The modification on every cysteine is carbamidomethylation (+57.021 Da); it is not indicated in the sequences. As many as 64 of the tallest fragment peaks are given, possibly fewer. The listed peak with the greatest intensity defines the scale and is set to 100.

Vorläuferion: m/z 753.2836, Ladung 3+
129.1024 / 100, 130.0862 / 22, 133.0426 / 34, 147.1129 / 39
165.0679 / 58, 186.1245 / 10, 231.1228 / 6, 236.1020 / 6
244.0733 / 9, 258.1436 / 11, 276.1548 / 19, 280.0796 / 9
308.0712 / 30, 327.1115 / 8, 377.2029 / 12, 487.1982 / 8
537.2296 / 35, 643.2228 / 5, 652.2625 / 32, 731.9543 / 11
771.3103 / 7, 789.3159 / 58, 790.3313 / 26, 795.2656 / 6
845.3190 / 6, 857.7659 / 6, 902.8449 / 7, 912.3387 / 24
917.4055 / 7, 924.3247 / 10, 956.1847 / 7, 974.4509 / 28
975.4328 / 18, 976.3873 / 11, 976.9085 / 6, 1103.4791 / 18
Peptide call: M[Oxidation]CKDEDECAEGKHDCTEK (confidence 99%)
PTMs: oxidation on M1; Chemical formula: C85H136N26O38S4; Mass error: -4.5 ppm; Bonds covered: 12 of 17; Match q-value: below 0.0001; Organism: Rattus norvegicus; Precursor neutral mass: 2256.829 Da
Fragment matches:
y1-H2O 129.1024
y1-NH3 130.0862
imm(C(cam)) 133.0426
y1 147.1129
internal GK 186.1245
b2-CH4SO 244.0733
y2-H2O 258.1436
y2 276.1548
a2 280.0796
b2 308.0712
y3 377.2029
b4-CH4SO 487.1982
y4 537.2296
y5 652.2625
precursor-CH4SO^3+ 731.9543
y6-H2O 771.3103
y6 789.3159
b6 795.2656
y14-H2O^2+ 845.3190
y15-H2O^2+ 902.8449
y7 917.4055
b7 924.3247
y8 974.4509
y9 1103.4791

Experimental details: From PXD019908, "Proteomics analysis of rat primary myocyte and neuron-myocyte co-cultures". Taxon: Rattus norvegicus. Proteins were subjected to digestion with trypsin. For these measurements the instrument was Q Exactive.